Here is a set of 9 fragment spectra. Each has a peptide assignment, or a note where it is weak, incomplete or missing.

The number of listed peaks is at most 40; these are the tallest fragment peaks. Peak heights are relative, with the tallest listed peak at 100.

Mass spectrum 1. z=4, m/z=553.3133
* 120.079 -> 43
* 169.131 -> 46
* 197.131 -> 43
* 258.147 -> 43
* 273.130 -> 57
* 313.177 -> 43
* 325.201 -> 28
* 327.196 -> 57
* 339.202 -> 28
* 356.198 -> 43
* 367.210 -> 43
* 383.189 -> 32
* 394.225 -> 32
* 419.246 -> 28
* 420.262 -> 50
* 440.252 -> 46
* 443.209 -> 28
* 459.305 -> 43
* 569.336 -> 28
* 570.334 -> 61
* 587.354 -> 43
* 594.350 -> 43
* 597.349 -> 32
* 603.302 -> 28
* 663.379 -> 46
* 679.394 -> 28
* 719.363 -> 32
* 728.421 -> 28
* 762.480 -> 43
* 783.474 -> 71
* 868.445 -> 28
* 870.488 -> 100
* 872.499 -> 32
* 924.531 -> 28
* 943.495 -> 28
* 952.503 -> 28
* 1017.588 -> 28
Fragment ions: 587.35 -> y5+, 783.47 -> y7+, 870.49 -> y8+, 1017.59 -> y9+, 339.20 -> b3+, 594.35 -> b6+, 258.15 -> y2-NH3+, 570.33 -> y5-NH3+, 420.26 -> b4-H2O+, 663.38 -> b7-H2O+, 440.25 -> int(PVVGS), 120.08 -> Imm-F
Best match: QIPVVGSVLNWFSPVQALQK
Reliability: very likely
Alternative assignments: none close
Precursor mass error: -0.8 ppm | Bond coverage: 6 of 19 | Source protein: Pyridoxal-dependent decarboxylase domain-containing protein 1 (PDXDC1, Q6P996) | Protein's organism: Homo sapiens | Precursor neutral mass: 2209.224 Da | Residues whose order the peaks leave open: Q1-P3, V4-G6, S7-W11, P14-V15, Q16-K20

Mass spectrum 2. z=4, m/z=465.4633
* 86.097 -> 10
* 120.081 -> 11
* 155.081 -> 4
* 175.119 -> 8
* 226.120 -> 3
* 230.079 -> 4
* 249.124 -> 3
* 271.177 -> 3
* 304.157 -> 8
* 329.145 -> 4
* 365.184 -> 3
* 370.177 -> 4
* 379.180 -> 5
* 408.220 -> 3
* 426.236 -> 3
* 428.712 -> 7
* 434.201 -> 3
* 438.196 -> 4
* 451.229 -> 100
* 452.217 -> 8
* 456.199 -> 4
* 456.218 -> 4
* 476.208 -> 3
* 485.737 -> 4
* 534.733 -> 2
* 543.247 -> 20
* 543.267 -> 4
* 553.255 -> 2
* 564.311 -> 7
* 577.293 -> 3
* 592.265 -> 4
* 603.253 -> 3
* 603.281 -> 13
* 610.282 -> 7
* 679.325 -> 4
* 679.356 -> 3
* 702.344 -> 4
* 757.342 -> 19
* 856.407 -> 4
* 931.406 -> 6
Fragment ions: 175.12 -> y1+, 329.15 -> b4+, 757.34 -> b8+, 931.41 -> b10+, 456.22 -> y8-NH3++, 543.25 -> y10-NH3++, 603.28 -> int(PAM(ox)ISS), 86.10 -> Imm-L/I
Best match: GVGDPAM(ox)ISSDTSYLSSR
Reliability: toss-up
Alternative assignments: none close
Precursor neutral mass: 1857.824 Da

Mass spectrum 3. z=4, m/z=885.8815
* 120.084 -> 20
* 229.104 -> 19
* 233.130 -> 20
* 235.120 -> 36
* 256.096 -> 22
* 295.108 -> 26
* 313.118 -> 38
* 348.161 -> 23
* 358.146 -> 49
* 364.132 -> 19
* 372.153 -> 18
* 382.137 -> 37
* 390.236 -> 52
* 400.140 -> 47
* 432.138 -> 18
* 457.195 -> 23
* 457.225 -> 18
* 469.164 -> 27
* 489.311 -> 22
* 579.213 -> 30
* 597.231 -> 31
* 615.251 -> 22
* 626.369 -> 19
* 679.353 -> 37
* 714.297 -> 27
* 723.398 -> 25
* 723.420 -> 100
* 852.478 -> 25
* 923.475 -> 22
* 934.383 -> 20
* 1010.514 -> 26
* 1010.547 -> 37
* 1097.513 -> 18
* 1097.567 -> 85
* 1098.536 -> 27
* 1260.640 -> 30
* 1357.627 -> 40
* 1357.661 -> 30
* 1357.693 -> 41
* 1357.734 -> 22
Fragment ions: 390.24 -> y4+, 489.31 -> y5+, 626.37 -> y6+, 723.42 -> y7+, 852.48 -> y8+, 1010.51 -> y10+, 1097.57 -> y11+, 1260.64 -> y12+, 1357.66 -> y13+, 679.35 -> y13++, 256.10 -> b3+, 313.12 -> b4+, 400.14 -> b5+, 615.25 -> b7+, 295.11 -> b4-H2O+, 382.14 -> b5-H2O+, 469.16 -> b6-H2O+, 597.23 -> b7-H2O+, 372.15 -> a5+, 229.10 -> int(PM), 235.12 -> int(PH), 348.16 -> int(PYS), 358.15 -> int(PME), 120.08 -> Imm-F
Best match: (pyro)-QGSGSSQPMEVQEGYGFGSGDDPYSSAEPHVSGVK
Reliability: very likely
Alternative assignments: none close
Precursor mass error: -2.6 ppm | Bond coverage: 13 of 34 | Source protein: Transcription intermediary factor 1-beta (TRIM28, Q13263) | Protein's organism: Homo sapiens | Precursor neutral mass: 3539.497 Da | Residues whose order the peaks leave open: Q1-S3, S6-Q7, P8-D22, S26-A27, S32-K35

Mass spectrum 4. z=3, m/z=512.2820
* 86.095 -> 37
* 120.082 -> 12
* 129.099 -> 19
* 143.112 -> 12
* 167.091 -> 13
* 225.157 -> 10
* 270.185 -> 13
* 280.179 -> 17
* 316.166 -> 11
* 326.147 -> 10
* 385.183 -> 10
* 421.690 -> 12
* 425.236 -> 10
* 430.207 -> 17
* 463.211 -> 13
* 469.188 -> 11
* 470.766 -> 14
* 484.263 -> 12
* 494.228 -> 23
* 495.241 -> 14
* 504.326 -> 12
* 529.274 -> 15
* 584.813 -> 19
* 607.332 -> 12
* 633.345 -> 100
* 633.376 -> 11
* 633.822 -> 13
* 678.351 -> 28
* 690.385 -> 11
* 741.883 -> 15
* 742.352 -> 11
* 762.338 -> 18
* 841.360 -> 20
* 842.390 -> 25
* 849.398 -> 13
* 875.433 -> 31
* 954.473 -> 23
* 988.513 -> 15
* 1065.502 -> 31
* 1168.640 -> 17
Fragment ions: 504.33 -> y4+, 690.39 -> y6+, 470.77 -> y8++, 1168.64 -> y10+, 584.81 -> y10++, 633.35 -> y11++, 270.19 -> b3+, 86.10 -> Imm-L/I
Best match: GLVPPMHLADILMK
Reliability: very likely
Alternative assignments: none close
Precursor mass error: -11.0 ppm | Bond coverage: 5 of 13 | Source protein: Protein RRP5 homolog (PDCD11, Q14690) | Protein's organism: Homo sapiens | Precursor neutral mass: 1533.824 Da | Residues whose order the peaks leave open: G1-V3, P5-M6, H7-L8, A9-D10, I11-K14

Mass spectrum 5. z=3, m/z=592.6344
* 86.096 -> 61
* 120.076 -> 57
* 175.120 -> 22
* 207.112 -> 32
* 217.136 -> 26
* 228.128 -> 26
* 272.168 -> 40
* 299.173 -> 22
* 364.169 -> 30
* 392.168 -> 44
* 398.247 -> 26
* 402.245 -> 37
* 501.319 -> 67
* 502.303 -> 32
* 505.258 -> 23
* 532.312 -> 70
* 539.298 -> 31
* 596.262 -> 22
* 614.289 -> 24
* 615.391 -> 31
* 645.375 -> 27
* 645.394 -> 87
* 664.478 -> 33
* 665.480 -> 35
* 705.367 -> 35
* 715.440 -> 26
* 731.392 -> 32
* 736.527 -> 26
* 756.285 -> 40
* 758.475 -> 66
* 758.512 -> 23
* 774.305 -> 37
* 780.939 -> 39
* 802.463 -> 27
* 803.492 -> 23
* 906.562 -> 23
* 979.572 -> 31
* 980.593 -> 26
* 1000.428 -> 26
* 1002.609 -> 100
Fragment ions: 532.31 -> y5+, 645.39 -> y6+, 758.48 -> y7+, 1002.61 -> y9+, 774.31 -> b6+, 364.17 -> b3-H2O+, 596.26 -> b5-H2O+, 756.29 -> b6-H2O+, 1000.43 -> b8-H2O+, 207.11 -> a2+, 299.17 -> int(LNA), 86.10 -> Imm-L/I
Best match: FSFMTC(cam)PFILNAVTK
Reliability: very likely
Alternative assignments: none close
Precursor mass error: +1.5 ppm | Bond coverage: 4 of 14 | Source protein: Ubiquitin-protein ligase E3A (UBE3A, Q05086) | Protein's organism: Homo sapiens | Precursor neutral mass: 1774.881 Da | Residues whose order the peaks leave open: F1-C6, P7-F8, N11-K15

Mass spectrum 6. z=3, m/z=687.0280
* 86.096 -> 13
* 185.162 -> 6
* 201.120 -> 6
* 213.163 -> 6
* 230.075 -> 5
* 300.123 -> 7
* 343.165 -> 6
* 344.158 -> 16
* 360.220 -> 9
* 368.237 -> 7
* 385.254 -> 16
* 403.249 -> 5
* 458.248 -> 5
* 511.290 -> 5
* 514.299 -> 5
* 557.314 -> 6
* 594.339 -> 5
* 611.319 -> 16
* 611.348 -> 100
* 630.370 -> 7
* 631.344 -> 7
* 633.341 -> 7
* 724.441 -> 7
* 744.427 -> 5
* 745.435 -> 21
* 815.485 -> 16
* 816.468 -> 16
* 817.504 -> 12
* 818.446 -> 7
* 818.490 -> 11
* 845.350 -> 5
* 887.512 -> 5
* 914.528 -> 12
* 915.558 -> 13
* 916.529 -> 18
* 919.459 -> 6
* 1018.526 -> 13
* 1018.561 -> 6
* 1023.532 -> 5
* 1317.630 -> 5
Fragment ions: 385.25 -> y3+, 514.30 -> y4+, 611.35 -> y5+, 724.44 -> y6+, 213.16 -> b2+, 633.34 -> b5+, 919.46 -> b8+, 1018.53 -> b9+, 1023.53 -> y9-H2O+, 1317.63 -> b12-H2O+, 185.16 -> a2+, 86.10 -> Imm-L/I
Best match: VLFIC(cam)TANVTDTIPEPLR
Reliability: very likely
Alternative assignments: none close
Precursor mass error: -9.6 ppm | Bond coverage: 8 of 17 | Source protein: Lon protease homolog, mitochondrial (LONP1, P36776) | Protein's organism: Homo sapiens | Precursor neutral mass: 2058.062 Da | Residues whose order the peaks leave open: V1-L2, F3-C5, T6-N8, T10-T12, P16-R18

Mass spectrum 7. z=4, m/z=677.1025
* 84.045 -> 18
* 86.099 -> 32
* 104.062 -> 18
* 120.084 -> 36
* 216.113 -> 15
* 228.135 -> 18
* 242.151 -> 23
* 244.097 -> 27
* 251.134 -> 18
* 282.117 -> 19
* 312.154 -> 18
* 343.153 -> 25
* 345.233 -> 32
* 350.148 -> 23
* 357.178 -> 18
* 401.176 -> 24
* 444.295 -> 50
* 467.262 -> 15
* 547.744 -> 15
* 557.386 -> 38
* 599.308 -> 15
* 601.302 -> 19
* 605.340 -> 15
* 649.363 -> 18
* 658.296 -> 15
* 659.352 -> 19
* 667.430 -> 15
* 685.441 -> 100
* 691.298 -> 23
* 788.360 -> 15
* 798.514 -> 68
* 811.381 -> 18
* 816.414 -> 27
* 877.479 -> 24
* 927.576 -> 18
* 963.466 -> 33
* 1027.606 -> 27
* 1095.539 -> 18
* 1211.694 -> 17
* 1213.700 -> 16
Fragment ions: 444.30 -> y4+, 557.39 -> y5+, 685.44 -> y6+, 798.51 -> y7+, 1027.61 -> y9+, 1211.69 -> y11+, 244.10 -> b2+, 357.18 -> b3+, 963.47 -> b8+, 242.15 -> int(QL), 84.05 -> Imm-Q-NH3, 86.10 -> Imm-L/I, 120.08 -> Imm-F
Best match: DQLC(cam)SLVFMALTDPSTQLQLVGIR
Reliability: very likely
Alternative assignments: none close
Precursor mass error: -4.4 ppm | Bond coverage: 9 of 23 | Source protein: MMS19 nucleotide excision repair protein homolog (MMS19, Q96T76) | Protein's organism: Homo sapiens | Precursor neutral mass: 2704.381 Da | Residues whose order the peaks leave open: D1-Q2, C4-F8, M9-D13, P14-S15, T16-Q17, V21-R24

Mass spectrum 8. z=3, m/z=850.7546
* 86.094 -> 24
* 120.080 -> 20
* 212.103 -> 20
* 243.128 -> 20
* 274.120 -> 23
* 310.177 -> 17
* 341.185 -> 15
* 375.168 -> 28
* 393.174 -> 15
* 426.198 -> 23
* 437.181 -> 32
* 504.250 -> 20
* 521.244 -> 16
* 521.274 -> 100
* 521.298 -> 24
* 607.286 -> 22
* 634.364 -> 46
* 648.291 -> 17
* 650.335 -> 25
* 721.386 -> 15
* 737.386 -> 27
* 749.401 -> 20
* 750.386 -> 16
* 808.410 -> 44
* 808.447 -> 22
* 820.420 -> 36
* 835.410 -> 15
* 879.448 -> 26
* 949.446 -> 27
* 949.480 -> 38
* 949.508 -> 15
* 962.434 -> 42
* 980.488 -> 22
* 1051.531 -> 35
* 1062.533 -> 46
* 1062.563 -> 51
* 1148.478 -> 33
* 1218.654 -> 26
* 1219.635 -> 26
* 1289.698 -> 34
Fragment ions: 310.18 -> y2+, 521.27 -> y4+, 634.36 -> y5+, 820.42 -> y7+, 949.45 -> y8+, 1062.53 -> y9+, 1218.65 -> y11+, 1289.70 -> y12+, 962.43 -> b9+, 1148.48 -> b11+, 504.25 -> y4-NH3+, 721.39 -> y14-H2O++, 212.10 -> int(PN), 375.17 -> int(PNY), 86.09 -> Imm-L/I
Best match: SAC(cam)SLESNLEGLAGVLEADLPNYK
Reliability: very likely
Alternative assignments: none close
Precursor mass error: +3.9 ppm | Bond coverage: 10 of 23 | Source protein: Nuclear cap-binding protein subunit 1 (NCBP1, Q09161) | Protein's organism: Homo sapiens | Precursor neutral mass: 2549.242 Da | Residues whose order the peaks leave open: S1-L9, E10-G11, G14-V15, A18-D19, P21-N22, Y23-K24

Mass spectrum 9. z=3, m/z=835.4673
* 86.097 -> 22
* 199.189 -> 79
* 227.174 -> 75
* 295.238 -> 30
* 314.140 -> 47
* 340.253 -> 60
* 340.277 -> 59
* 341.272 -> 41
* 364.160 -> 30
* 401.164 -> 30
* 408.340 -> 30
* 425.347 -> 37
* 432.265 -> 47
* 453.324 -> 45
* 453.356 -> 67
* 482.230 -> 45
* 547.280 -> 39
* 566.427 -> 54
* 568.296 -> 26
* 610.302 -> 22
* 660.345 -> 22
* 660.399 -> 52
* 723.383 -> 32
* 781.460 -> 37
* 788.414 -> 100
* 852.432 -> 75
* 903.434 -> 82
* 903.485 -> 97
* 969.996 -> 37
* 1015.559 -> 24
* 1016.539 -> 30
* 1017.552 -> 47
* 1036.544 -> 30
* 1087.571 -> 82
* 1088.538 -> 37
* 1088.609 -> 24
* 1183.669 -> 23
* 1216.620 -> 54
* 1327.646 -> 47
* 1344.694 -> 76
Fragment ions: 432.27 -> y4+, 547.28 -> y5+, 788.41 -> y7+, 1016.54 -> y9+, 1087.57 -> y10+, 1216.62 -> y11+, 1344.69 -> y12+, 970.00 -> y18++, 227.17 -> b2+, 340.25 -> b3+, 566.43 -> b5+, 1327.65 -> y12-NH3+, 86.10 -> Imm-L/I
Best match: LLLLIPTDPAIQEALDQLDSLGR
Reliability: very likely
Alternative assignments: none close
Precursor mass error: -3.9 ppm | Bond coverage: 10 of 22 | Source protein: Ubiquitin carboxyl-terminal hydrolase 24 (USP24, Q9UPU5) | Protein's organism: Homo sapiens | Precursor neutral mass: 2503.380 Da | Residues whose order the peaks leave open: P6-I11, L15-D16, Q17-L18, S20-R23

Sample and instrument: The sample under study is from Homo sapiens. Shotgun proteome profiling of a human induced pluripotent stem cell line using a long monolithic silica C18 column without prefractionation. Replicate injections were measured to build a protein database; no experimental comparison is designed. The peptides come from proteins digested with trypsin. The instrument in this experiment was TripleTOF 5600.